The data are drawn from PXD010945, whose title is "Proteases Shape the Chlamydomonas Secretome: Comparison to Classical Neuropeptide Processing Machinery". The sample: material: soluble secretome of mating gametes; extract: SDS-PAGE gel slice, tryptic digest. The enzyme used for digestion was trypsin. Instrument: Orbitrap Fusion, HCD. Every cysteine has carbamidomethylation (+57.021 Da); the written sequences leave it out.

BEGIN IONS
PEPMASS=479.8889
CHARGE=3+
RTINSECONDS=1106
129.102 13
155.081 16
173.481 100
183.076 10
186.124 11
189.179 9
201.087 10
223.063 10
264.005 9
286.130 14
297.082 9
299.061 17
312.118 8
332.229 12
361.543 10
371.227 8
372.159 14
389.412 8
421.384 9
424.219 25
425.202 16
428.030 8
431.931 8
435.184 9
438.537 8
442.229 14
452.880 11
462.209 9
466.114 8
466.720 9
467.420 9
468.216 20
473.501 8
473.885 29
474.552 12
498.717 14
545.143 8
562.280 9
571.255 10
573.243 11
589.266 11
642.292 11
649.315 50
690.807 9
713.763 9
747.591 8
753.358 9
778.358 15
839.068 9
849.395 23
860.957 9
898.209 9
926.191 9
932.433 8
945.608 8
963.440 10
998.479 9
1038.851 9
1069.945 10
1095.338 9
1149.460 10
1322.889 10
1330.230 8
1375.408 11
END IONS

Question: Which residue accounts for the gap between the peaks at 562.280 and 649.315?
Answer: The step is 87.035; serine (S) has residue mass 87.032 and matches it.

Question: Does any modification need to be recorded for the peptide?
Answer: Yes, report oxidation on M5.

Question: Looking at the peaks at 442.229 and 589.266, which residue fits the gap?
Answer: gap=147.037; residue=methionine (M) with oxidation; residue mass=147.035

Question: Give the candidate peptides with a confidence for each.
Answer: QAELM[Oxidation]AESDDGKK (confidence 0.99)

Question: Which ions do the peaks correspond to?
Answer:
y1-H2O	129.10
b2-NH3	183.08
b3-NH3	312.12
y3	332.23
b4-H2O	424.22
y8^2+	425.20
b4	442.23
y9-CH4SO^2+	466.72
precursor-H2O^3+	473.89
y9^2+	498.72
y5	562.28
b5-H2O	571.26
b5	589.27
b6-H2O	642.29
y6	649.32
y7	778.36
y8	849.40
y9-CH4SO	932.43

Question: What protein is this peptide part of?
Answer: ATP-dependent Clp protease proteolytic subunit (CHLRE_12g500950v5, A8IJ60), residues 323 to 335.

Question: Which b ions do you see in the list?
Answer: b4 and b5.